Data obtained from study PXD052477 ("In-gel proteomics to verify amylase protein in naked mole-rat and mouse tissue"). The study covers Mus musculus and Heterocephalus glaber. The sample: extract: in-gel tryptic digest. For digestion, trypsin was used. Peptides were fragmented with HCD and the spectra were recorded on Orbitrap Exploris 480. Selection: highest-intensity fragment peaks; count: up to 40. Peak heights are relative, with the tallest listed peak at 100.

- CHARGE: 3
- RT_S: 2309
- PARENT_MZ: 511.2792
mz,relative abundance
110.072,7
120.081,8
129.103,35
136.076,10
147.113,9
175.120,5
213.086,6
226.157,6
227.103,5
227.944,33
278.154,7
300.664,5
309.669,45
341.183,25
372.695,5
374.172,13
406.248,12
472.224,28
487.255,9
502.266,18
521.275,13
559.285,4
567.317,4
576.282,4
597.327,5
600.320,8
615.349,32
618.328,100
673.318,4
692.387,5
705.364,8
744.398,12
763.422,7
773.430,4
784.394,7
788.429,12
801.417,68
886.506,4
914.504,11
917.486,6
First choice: KPEFLEGLPDKMK (very high, 99%)
Calculated monoisotopic mass: 1530.8116 Da
Bonds covered: 10 of 12
Order not shown by the fragments: K1-P2, E3-F4
Peak annotations: y1 = 147.113; y2 = 278.154; y3 = 406.248; y4 = 521.275; y5 = 618.328; y5^2 = 309.669; y7 = 788.429; y8 = 917.486; b2 = 226.157; b4 = 502.266; b5 = 615.349; b6 = 744.398; b6^2 = 372.695; b7 = 801.417; b8 = 914.504; y1-18 = 129.103; y5-18 = 600.320; y5-18^2 = 300.664; b7-17 = 784.394; a8 = 886.506; PD internal = 213.086; PE internal = 227.103; PDK internal = 341.183; PEF internal = 374.172; PDKM internal = 472.224; PEFL internal = 487.255; PEFLEG internal = 673.318; immonium F = 120.081